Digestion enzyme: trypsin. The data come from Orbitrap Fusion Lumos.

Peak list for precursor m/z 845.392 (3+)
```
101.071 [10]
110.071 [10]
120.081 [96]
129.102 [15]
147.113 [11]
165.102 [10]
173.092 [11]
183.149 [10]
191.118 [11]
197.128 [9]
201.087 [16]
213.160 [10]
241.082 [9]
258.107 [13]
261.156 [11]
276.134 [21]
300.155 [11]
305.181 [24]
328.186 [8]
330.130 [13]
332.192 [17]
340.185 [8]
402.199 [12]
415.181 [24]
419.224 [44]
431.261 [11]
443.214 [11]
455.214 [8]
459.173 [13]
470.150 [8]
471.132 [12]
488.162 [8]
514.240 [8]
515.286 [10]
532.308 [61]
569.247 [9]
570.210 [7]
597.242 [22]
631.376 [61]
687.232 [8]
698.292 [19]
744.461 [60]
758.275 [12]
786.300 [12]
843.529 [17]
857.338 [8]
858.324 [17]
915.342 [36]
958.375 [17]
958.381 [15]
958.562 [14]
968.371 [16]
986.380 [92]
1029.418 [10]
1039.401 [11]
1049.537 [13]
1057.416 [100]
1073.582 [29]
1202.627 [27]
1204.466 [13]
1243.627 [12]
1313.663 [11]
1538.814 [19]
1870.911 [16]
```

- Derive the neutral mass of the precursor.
  Mass (neutral) 2533.154 Da, computed as (m/z − 1.00728) × 3.

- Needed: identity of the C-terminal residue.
  Lysine (K)

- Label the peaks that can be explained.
  147.113 y1 | 305.181 y3 | 419.224 y4 | 532.308 y5 | 631.376 y6 | 744.461 y7 | 843.529 y8 | 958.562 y9 | 1073.582 y10 | 1202.627 y11 | 201.087 b2 | 300.155 b3 | 597.242 b5 | 698.292 b6 | 858.324 b7 | 915.342 b8 | 986.380 b9 | 1057.416 b10 | 129.102 y1-H2O | 402.199 y4-NH3 | 515.286 y5-NH3 | 1313.663 y12-NH3 | 968.371 b9-H2O | 1039.401 b10-H2O | 173.092 a2 | 569.247 a5 | 958.381 a9 | 1029.418 a10 | 213.160 int VI | 258.107 int QE | 276.134 int FQ | 328.186 int DVI | 330.130 int DDV | 443.214 int DDVI | 459.173 int EDDV | 488.162 int QEDD | 101.071 imm. Q | 110.071 imm. H | 120.081 imm. F

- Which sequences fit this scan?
  AEVC[Carbamidomethyl]HTC[Carbamidomethyl]GAAFQEDDVIVLNGTK
Estimated confidence: 99%

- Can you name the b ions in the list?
  b2, b3, b5, b6, b7, b8, b9 and b10.

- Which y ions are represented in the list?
  y1, y3, y4, y5, y6, y7, y8, y9, y10 and y11.

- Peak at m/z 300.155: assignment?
  Ion b3 is the peak at m/z 300.155: the first 3 residues (AEV), charge 1+.